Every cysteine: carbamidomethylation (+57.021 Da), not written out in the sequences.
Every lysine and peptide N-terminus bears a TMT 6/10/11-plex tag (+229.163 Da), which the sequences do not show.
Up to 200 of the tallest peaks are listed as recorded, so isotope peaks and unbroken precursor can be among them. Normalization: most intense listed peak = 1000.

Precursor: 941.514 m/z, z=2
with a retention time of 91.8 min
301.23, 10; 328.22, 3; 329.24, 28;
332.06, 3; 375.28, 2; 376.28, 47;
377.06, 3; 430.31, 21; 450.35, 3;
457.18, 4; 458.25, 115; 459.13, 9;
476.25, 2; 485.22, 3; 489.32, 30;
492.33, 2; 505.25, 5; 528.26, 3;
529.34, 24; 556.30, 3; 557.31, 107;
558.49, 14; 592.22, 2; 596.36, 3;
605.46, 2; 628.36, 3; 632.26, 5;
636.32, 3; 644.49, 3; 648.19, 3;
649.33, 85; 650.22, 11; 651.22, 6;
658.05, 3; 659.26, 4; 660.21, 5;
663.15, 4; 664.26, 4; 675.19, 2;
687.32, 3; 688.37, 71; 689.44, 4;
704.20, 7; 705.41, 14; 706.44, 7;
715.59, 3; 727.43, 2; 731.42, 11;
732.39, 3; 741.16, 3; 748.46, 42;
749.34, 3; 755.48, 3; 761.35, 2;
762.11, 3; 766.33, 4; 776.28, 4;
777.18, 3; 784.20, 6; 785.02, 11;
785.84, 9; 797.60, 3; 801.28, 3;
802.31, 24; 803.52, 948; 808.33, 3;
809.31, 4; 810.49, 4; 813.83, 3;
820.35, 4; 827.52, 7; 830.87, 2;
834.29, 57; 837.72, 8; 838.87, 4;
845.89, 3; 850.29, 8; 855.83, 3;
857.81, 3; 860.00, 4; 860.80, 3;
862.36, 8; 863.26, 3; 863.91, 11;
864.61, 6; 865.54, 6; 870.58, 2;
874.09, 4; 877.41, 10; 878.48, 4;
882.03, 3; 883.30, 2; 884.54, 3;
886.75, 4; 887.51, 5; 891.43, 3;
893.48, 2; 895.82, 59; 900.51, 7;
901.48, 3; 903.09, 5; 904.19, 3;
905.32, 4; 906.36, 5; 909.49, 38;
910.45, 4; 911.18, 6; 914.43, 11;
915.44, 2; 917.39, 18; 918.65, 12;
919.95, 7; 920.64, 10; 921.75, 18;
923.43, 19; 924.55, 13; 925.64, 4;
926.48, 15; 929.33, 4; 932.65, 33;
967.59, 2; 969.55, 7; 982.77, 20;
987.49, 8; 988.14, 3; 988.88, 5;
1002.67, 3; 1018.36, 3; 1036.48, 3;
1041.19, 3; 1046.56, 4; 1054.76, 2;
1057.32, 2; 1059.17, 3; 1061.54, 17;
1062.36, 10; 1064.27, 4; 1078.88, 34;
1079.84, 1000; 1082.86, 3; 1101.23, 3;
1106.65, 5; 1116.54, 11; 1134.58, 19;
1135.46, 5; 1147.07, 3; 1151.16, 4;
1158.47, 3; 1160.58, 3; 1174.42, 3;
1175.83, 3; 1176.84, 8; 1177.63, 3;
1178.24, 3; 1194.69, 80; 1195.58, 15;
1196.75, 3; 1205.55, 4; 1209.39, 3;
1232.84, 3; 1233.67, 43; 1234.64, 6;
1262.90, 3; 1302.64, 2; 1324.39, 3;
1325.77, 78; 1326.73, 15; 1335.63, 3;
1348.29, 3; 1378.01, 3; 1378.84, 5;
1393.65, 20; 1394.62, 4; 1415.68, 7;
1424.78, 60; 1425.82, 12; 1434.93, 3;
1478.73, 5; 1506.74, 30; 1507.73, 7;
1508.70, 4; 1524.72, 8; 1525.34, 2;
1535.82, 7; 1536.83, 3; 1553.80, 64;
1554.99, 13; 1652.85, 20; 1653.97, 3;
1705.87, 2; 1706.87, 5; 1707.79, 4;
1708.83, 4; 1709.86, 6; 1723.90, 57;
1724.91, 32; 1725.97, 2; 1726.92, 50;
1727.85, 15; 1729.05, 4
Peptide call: VEVMDPSFVCLK
Match probability: 0.99
Close rivals: none
Elemental formula: C79[13C]8H142N16[15N]2O23S2
Theoretical neutral mass: 1881.0146 Da
Cleavages seen: 9 of 11
Species: Homo sapiens
Precursor neutral mass: 1881.013 Da
Termini: one end was not made by the enzyme
Stretches of unproven order: P6-F8
Assigned peaks:
329.24 → b(1)
376.28 → y(1)
430.31 → a(2)
458.25 → b(2)
459.13 → b(2) M+1
489.32 → y(2)
529.34 → a(3)
557.31 → b(3)
558.49 → b(3) M+1
649.33 → y(3)
650.22 → y(3) M+1
688.37 → b(4)
689.44 → b(4) M+1
748.46 → y(4)
749.34 → y(4) M+1
803.52 → b(5)
932.65 → prec-H2O²⁺
1079.84 → y(7)
1194.69 → y(8)
1195.58 → y(8) M+1
1233.67 → b(9)
1234.64 → b(9) M+1
1325.77 → y(9)
1326.73 → y(9) M+1
1393.65 → b(10)
1394.62 → b(10) M+1
1424.78 → y(10)
1425.82 → y(10) M+1
1506.74 → b(11)
1507.73 → b(11) M+1
1553.80 → y(11)
1554.99 → y(11) M+1

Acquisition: organism=Homo sapiens. Sample details: material: bronchoalveolar lavage fluid supernatant; mixed groups: active TB pretreatment and end of treatment in one TMT set; extract: albumin and IgG depleted, C18 StageTip fractionated peptides; fraction: fraction 5. Enzyme used for proteolysis: trypsin. Spectra were recorded on Orbitrap Fusion Lumos using CID fragmentation. Fragment masses are of low resolution, good to about 0.5 m/z.